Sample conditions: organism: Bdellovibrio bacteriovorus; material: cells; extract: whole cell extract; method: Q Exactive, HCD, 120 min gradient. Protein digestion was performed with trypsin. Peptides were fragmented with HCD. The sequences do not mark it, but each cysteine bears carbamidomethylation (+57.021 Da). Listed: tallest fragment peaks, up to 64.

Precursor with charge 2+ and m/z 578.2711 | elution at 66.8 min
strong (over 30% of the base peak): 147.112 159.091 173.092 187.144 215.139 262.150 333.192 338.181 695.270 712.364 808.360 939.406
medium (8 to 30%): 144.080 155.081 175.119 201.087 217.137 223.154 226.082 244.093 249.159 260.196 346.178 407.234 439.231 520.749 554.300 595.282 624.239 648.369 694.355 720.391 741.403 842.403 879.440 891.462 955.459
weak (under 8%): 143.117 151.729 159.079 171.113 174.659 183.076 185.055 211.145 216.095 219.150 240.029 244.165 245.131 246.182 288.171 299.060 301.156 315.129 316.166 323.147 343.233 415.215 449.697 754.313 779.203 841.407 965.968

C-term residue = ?
K, that is, lysine.

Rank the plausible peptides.
AENEGTFM(+15.99)LK
Conf.: 99%

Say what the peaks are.
y1	147.11
y2	260.20
y3	407.23
y4	554.30
y6	712.36
y7	841.41
y8	955.46
b2	201.09
b3	315.13
y3-CH4SO	343.23
y6-CH4SO	648.37
y6-H2O	694.36
y8-CH4SO	891.46
b2-H2O	183.08
a2	173.09

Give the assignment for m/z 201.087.
The ion at m/z 201.087 is b2, corresponding to the first 2 residues (AE), charge 1+.

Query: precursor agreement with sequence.
The m/z calculates to 578.2712, so the error is -0.1 ppm.

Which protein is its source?
30S ribosomal protein S1 (B9G79_12765, A0A1Z3NA98, Bdellovibrio bacteriovorus), residues 193 to 202 (shared; other genes: 2).